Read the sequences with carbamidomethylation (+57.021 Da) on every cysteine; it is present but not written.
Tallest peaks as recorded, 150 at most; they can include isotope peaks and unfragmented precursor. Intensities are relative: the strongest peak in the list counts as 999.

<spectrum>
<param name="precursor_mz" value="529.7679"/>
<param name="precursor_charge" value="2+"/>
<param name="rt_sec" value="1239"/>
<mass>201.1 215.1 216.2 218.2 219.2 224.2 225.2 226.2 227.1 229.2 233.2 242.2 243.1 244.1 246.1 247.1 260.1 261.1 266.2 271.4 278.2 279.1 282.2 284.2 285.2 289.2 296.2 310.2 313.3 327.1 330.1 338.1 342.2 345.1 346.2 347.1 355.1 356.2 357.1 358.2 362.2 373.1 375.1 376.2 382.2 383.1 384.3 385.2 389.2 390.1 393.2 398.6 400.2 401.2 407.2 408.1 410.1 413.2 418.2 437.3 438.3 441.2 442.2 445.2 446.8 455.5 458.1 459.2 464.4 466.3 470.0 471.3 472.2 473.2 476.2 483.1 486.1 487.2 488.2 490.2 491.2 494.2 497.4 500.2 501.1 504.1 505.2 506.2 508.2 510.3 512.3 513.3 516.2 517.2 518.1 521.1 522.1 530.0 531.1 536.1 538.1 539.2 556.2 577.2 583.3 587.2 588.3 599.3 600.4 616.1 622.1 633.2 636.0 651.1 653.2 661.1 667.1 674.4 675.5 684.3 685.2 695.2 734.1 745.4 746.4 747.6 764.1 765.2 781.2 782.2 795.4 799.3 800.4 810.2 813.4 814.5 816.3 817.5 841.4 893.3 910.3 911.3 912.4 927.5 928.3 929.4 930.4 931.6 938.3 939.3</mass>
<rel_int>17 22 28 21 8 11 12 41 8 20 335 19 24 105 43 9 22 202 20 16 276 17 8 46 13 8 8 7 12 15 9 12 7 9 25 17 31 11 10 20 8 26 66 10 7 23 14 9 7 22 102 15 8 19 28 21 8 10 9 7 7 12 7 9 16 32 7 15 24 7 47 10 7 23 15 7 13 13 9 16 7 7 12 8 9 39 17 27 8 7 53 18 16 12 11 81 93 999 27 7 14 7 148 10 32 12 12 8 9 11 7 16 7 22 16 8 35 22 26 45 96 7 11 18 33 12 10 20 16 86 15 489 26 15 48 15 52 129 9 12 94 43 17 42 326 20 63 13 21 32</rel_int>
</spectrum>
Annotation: 284.2: y2; 383.1: y3; 470.0: y4; 583.3: y5; 684.3: y6; 813.4: y7; 927.5: y8; 246.1: b2; 375.1: b3; 476.2: b4; 795.4: y7-H2O; 358.2: b3-NH3; 376.2: b3 M+1; 814.5: y7 M+1
Sequences that fit: {"MNETLSVHK": 0.90}
Mods: none | Chemical formula: C44H75N13O15S | Precursor error: -1.3 ppm | Matched intensity: 8% | Bond coverage: 7 of 8 | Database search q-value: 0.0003 | Source protein: Nitrite reductase [NAD(P)H] (nasD, P42435) | Position in protein: 773-781 | Species: Bacillus subtilis | Neutral mass: 1057.521 Da

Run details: Biological source: Bacillus subtilis subsp. subtilis NCIB 3610 = ATCC 6051 = DSM 10. Experimental condition: strain: NCIB 3610; material: pellicle biofilm cells; time: 32 h. For digestion, trypsin was used. Tandem mass spectra were obtained by HCD. Fragment tolerance: 0.5 m/z.